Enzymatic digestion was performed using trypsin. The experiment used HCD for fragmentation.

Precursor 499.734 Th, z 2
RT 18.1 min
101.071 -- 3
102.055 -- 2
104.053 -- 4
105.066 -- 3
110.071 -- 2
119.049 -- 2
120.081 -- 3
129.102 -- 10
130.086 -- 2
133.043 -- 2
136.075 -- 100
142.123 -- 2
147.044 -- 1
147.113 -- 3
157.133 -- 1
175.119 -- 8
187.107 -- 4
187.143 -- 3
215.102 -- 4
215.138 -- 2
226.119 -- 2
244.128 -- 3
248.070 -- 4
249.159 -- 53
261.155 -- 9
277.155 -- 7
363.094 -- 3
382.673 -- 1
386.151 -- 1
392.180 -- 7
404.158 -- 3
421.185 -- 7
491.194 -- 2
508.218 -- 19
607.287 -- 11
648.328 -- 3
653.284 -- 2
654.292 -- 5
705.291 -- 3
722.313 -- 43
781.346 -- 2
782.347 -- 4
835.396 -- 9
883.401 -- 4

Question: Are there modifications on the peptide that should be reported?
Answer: Yes, it bears carbamidomethylation on C6.

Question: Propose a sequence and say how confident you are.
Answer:
1. YLDVSC[Carbamidomethyl]NK [99%]

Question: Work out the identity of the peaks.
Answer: 147.11 y1, 261.16 y2, 421.19 y3, 508.22 y4, 607.29 y5, 722.31 y6, 835.40 y7, 277.16 b2, 392.18 b3, 129.10 y1-H2O, 130.09 y1-NH3, 244.13 y2-NH3, 404.16 y3-NH3, 491.19 y4-NH3, 705.29 y6-NH3, 249.16 a2, 187.11 internal-VS, 215.10 internal-DV, 248.07 internal-SC[Carbamidomethyl], 133.04 imm. C(cam), 136.08 imm. Y

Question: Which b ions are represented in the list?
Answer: b2 and b3.

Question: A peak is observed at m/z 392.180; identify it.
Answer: For m/z 392.180, the assignment is b3: the first 3 residues (YLD), charge 1+.

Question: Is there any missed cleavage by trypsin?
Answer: It has none.